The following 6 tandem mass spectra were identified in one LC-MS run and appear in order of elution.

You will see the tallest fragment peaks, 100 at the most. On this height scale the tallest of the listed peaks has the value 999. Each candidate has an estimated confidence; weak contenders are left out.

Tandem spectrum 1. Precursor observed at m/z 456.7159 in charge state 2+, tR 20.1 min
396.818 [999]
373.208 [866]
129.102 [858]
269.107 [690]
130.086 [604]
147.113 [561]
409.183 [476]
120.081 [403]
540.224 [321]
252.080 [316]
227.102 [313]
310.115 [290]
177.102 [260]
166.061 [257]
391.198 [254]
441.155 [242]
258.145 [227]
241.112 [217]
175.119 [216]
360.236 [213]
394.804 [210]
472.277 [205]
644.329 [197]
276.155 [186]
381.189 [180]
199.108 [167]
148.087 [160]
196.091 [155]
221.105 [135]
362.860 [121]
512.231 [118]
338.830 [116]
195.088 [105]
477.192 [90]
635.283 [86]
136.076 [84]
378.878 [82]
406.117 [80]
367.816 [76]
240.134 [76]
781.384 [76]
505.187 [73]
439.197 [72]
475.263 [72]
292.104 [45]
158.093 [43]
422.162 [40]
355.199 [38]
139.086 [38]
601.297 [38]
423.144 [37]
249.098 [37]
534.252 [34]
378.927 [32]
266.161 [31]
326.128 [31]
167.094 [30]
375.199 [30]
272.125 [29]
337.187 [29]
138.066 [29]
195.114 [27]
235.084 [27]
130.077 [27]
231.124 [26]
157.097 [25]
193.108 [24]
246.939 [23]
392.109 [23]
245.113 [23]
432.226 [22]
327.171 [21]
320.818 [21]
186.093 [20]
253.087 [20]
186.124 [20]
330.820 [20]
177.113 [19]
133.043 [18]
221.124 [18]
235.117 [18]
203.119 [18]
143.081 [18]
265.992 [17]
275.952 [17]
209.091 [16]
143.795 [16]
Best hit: MHGDVPEK, probability 0.99
Modifications: none
Share of listed intensity explained: 52%
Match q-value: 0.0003
Explained peaks:
ion	m/z
y1-H2O	129.102
y1-NH3	130.086
y1	147.113
a2	241.112
y2-H2O	258.145
b2	269.107
internal GDV	272.125
y2	276.155
internal HGD	310.115
b3	326.128
y3-H2O	355.199
y3	373.208
y7 2+	391.198
internal HGDV	409.183
b4-H2O	423.144
b4	441.155
y4	472.277
a5	512.231
b5	540.224
y6	644.329
y7	781.384

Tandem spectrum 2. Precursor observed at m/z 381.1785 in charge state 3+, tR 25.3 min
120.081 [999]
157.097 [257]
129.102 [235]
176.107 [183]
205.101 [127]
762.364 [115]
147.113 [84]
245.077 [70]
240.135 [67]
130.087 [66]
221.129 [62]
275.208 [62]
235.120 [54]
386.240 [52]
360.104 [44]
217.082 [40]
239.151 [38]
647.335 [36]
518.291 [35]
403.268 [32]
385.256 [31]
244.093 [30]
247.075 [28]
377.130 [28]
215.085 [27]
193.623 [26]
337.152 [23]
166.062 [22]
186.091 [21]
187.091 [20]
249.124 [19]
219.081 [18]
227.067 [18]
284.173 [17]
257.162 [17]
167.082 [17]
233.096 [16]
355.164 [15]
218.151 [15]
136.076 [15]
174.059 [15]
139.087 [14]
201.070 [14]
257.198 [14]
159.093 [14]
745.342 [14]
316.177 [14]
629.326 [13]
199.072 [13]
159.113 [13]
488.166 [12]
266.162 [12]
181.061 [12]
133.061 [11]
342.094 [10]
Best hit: FTMDEDQKK, probability 0.99
Modifications: none
Share of listed intensity explained: 72%
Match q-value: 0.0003
Explained peaks:
ion	m/z
immonium F	120.081
y1-H2O	129.102
y1-NH3	130.087
y1	147.113
y3-NH3 2+	193.623
internal TM-CO	205.101
internal TM-H2O	215.085
internal DE-CO	217.082
internal MD-CO	219.081
a2	221.129
internal DE-H2O	227.067
internal TM	233.096
internal DQ	244.093
internal DE	245.077
internal MD	247.075
b2	249.124
internal QK	257.162
y2-H2O	257.198
y2	275.208
internal DED-H2O	342.094
internal DED	360.104
y3-H2O	385.256
y3-NH3	386.240
y3	403.268
internal DEDQ	488.166
y4	518.291
y5-H2O	629.326
y5	647.335
y6-NH3	745.342
y6	762.364

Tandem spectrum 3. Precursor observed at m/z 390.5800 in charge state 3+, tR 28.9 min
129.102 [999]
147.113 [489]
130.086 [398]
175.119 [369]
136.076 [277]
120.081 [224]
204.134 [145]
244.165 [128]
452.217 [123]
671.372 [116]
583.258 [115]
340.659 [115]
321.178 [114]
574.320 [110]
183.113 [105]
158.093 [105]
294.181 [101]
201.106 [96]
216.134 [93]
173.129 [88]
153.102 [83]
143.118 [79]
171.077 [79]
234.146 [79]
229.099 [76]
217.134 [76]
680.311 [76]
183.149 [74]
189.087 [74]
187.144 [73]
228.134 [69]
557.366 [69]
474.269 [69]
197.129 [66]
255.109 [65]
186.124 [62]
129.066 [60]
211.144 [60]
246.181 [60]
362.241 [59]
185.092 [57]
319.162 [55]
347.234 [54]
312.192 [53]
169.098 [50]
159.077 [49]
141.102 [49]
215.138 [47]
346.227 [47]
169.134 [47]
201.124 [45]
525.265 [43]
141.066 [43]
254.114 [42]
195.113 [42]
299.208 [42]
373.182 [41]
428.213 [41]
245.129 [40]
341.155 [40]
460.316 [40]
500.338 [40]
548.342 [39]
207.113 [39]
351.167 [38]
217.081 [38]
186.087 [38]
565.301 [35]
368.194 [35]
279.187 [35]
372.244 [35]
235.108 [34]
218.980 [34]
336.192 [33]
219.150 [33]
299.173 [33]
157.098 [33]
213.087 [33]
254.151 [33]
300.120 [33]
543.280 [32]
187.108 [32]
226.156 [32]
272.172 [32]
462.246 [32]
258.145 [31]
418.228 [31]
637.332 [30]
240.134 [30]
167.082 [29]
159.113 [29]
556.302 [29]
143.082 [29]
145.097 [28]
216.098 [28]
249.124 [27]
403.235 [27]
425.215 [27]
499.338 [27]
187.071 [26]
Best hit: KGIKGEPLTVK, probability 0.99
Modifications: none
Share of listed intensity explained: 30%
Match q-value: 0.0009
Explained peaks:
ion	m/z
y1-H2O	129.102
y1-NH3	130.086
b3-H2O 2+	141.102
y1	147.113
b2-NH3	169.098
b2	186.124
y2	246.181
y5 2+	279.187
b3	299.208
y3	347.234
y4	460.316
y5	557.366

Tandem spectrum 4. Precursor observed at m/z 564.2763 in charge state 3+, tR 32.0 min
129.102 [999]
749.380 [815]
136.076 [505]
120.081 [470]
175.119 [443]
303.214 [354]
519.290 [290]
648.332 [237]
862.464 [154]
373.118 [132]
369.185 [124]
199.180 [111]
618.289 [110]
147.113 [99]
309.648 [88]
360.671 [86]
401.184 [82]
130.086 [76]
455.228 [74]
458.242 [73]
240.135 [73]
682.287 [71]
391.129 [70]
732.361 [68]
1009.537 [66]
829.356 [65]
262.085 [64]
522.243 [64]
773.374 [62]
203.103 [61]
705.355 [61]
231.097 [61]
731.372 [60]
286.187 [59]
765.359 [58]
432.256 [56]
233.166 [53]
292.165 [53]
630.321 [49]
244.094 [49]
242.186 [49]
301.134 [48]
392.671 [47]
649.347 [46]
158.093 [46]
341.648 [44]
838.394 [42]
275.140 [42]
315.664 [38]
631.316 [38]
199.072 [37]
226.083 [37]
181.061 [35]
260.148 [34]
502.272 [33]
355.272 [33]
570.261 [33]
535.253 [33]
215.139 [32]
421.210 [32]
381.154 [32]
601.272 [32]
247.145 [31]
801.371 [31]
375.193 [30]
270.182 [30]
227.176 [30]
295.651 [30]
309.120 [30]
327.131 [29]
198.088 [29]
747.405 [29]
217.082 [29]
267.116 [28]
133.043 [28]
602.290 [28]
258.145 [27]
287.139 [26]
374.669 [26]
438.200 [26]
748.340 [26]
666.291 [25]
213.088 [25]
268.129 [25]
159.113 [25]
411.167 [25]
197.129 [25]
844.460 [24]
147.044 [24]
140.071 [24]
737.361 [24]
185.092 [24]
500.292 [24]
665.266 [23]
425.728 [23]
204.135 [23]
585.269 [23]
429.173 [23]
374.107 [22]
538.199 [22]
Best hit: YKENM[Oxidation]FITESEKR, probability 0.99
Modifications: oxidation on M5
Share of listed intensity explained: 61%
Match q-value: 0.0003
Explained peaks:
ion	m/z
immonium F	120.081
immonium Y	136.076
y1-NH3	158.093
y1	175.119
internal IT-H2O	197.129
internal ES-H2O	199.072
internal TE-CO	203.103
internal TE-H2O	213.088
internal IT	215.139
internal ES	217.082
internal EN-H2O	226.083
internal TE	231.097
internal KE-H2O	240.135
internal EN	244.094
internal KE	258.145
y4 2+	260.148
internal NM[Oxidation]	262.085
b4 2+	268.129
b2-NH3	275.140
y2-NH3	286.187
b2	292.165
y2	303.214
y5-H2O 2+	315.664
b5 2+	341.648
internal ENM[Oxidation]-H2O	373.118
y6 2+	375.193
internal ENM[Oxidation]	391.129
b3	421.210
y3	432.256
y4	519.290
b8 2+	522.243
b4	535.253
internal ENM[Oxidation]F	538.199
b5-CH4SO	618.289
y5-H2O	630.321
y5	648.332
b5-NH3	665.266
b5	682.287
y6-H2O	731.372
y6	749.380
b6-CH4SO	765.359
b6	829.356
y7-H2O	844.460
y7	862.464
y8	1009.537

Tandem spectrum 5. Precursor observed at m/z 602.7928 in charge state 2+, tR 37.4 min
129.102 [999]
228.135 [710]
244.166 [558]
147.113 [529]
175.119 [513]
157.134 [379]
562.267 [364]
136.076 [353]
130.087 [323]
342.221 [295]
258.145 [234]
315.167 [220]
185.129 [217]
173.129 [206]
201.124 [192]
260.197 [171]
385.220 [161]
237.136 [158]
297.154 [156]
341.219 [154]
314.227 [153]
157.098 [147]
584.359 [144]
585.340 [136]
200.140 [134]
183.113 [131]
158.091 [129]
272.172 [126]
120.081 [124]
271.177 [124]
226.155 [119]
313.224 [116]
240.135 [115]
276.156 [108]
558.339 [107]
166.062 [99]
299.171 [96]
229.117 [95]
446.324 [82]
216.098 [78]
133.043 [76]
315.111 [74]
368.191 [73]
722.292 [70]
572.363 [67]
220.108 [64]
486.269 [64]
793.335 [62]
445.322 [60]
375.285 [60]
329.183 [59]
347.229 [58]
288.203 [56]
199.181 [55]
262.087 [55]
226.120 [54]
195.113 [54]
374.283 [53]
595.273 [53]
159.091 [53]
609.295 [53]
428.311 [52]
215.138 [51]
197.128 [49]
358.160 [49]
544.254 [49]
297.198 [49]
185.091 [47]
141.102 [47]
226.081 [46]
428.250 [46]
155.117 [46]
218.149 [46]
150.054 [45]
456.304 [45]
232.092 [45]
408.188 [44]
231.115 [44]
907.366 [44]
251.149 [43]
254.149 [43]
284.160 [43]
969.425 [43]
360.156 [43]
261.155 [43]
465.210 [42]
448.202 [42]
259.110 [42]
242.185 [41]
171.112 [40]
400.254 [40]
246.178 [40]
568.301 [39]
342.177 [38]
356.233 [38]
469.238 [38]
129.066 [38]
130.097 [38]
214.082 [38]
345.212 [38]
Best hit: AILNAC[Carbamidomethyl]PGC[Carbamidomethyl]TK, probability 0.99
Modifications: carbamidomethylation on C6 and carbamidomethylation on C9
Share of listed intensity explained: 26%
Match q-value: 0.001
Explained peaks:
ion	m/z
y1-H2O	129.102
y1-NH3	130.087
immonium C(cam)	133.043
y1	147.113
a2	157.134
b2	185.129
y3	408.188
y4	465.210
y5-H2O	544.254
y5	562.267
y6	722.292
y7	793.335
y8	907.366

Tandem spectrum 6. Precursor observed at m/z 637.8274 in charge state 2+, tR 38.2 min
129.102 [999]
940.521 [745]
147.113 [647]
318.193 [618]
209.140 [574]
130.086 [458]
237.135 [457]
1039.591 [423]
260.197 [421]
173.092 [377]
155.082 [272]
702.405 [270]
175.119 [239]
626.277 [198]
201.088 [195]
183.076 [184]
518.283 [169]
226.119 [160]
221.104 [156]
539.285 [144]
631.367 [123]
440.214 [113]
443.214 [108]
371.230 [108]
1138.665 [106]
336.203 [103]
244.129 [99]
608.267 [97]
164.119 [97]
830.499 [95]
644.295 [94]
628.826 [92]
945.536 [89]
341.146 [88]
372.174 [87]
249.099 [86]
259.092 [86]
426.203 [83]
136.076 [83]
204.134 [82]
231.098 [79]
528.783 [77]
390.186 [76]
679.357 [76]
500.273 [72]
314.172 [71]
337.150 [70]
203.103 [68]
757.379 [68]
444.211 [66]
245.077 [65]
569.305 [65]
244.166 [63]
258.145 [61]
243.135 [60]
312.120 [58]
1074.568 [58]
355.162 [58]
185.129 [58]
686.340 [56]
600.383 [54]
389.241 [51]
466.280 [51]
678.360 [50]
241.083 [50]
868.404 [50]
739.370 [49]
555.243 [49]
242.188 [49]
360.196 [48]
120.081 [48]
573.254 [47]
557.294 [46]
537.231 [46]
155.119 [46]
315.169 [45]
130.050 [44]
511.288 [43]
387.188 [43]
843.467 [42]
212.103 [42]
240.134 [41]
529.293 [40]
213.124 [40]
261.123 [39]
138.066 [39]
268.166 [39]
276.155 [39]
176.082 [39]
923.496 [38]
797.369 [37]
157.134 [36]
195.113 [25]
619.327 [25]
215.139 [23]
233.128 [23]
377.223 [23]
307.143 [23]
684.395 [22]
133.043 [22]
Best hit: EAEDKAIEELK, probability 0.99
Modifications: none
Share of listed intensity explained: 43%
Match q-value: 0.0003
Explained peaks:
ion	m/z
y1-H2O	129.102
y1-NH3	130.086
y1	147.113
a2	173.092
b2-H2O	183.076
b2	201.088
y2-H2O	242.188
y2	260.197
b3-H2O	312.120
internal AIE	314.172
internal DKA	315.169
y3-H2O	371.230
y3	389.241
internal AIEE	443.214
internal AEDK	444.211
y4-H2O	500.273
y4	518.283
y9-H2O 2+	528.783
b5-H2O	555.243
b5	573.254
b6-H2O	626.277
precursor-H2O 2+	628.826
y5	631.367
b6	644.295
y6-H2O	684.395
y6	702.405
b7-H2O	739.370
b7	757.379
y7	830.499
b8-H2O	868.404
y8	945.536
y9	1074.568

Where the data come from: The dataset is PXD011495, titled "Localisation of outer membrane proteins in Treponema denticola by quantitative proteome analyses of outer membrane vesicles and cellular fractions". The sample was taken from Treponema denticola ATCC 35405. Recorded for this sample: strain: ATCC 35405. Digestion was done with trypsin. How were the spectra acquired? On Q Exactive, using HCD.